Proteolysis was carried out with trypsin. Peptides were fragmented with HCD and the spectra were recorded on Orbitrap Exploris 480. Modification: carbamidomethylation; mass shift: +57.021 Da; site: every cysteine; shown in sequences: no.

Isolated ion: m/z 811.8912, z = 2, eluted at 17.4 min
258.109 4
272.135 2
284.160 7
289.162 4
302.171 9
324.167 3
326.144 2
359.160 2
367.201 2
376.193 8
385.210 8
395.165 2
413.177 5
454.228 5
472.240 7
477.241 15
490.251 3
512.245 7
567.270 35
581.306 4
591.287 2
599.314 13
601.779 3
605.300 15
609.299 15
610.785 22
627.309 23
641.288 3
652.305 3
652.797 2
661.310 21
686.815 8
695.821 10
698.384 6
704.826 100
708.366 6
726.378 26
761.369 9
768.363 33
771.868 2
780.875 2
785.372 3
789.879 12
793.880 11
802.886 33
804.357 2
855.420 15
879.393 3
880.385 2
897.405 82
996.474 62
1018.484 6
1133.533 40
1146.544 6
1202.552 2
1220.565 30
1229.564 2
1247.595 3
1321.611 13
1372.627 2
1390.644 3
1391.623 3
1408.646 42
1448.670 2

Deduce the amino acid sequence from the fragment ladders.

A precursor at m/z 811.8912 with charge 2+ means a neutral mass of 1621.768 Da.

Start at 19.018 (water plus a proton) and follow the y series from the C-terminus:
y2 289.162: +270.144 = possibly N + R (order not shown)
y3 376.193: +87.031 = S
y4 477.241: +101.048 = T
y5 605.300: +128.059 = Q
y6 768.363: +163.063 = Y
y7 897.405: +129.042 = E
y8 996.474: +99.069 = V
y9 1133.533: +137.059 = H
y10 1220.565: +87.032 = S
y11 1321.611: +101.046 = T
y12 1408.646: +87.035 = S
Subtracting the last y ion from MH+: 214.13 = possibly L/I + T (order not shown)

b ladder, read from the N-terminal end, beginning with a proton (1.007):
b ion 302.171: +301.164 = unidentified residues
b ion 490.251: +188.080 = possibly G + M, or S + T (order not shown)
b ion 627.309: +137.058 = H
b ion 726.378: +99.069 = V
b ion 855.420: +129.042 = E
b ion 1018.484: +163.064 = Y
b ion 1146.544: +128.060 = Q
b ion 1247.595: +101.051 = T
b ion 1448.670: +201.075 = possibly N + S (order not shown)
Step from the final b ion to the whole peptide (MH+ - H2O): 156.09 = R

Given the precursor mass, the b ion at 1448.670 and the y ion at 289.162 break bonds that are 114.05 apart: N

Sequence with mass gaps: [214.13 Da]STSHVEYQTSNR.

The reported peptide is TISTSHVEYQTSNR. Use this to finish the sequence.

214.13 = TI (calculated 214.132)
The whole peptide comes to 1621.770 Da, against 1621.768 measured.

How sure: 99%
Peak identities: 289.162 [y2] | 376.193 [y3] | 477.241 [y4] | 605.300 [y5] | 768.363 [y6] | 897.405 [y7] | 996.474 [y8] | 1133.533 [y9] | 567.270 [y9 2+] | 1220.565 [y10] | 610.785 [y10 2+] | 1321.611 [y11] | 661.310 [y11 2+] | 1408.646 [y12] | 704.826 [y12 2+] | 761.369 [y13 2+] | 302.171 [b3] | 490.251 [b5] | 627.309 [b6] | 726.378 [b7] | 855.420 [b8] | 1018.484 [b9] | 1146.544 [b10] | 1247.595 [b11] | 1448.670 [b13] | 272.135 [y2-NH3] | 879.393 [y7-H2O] | 880.385 [y7-NH3] | 1202.552 [y10-H2O] | 601.779 [y10-H2O 2+] | 652.305 [y11-H2O 2+] | 652.797 [y11-NH3 2+] | 1390.644 [y12-H2O] | 1391.623 [y12-NH3] | 695.821 [y12-H2O 2+] | 284.160 [b3-H2O] | 385.210 [b4-H2O] | 472.240 [b5-H2O] | 609.299 [b6-H2O] | 708.366 [b7-H2O] | 599.314 [a6] | 698.384 [a7] | 802.886 [parent-H2O 2+] | 324.167 [int(SHV)] | 326.144 [int(TSH)] | 413.177 [int(STSH)]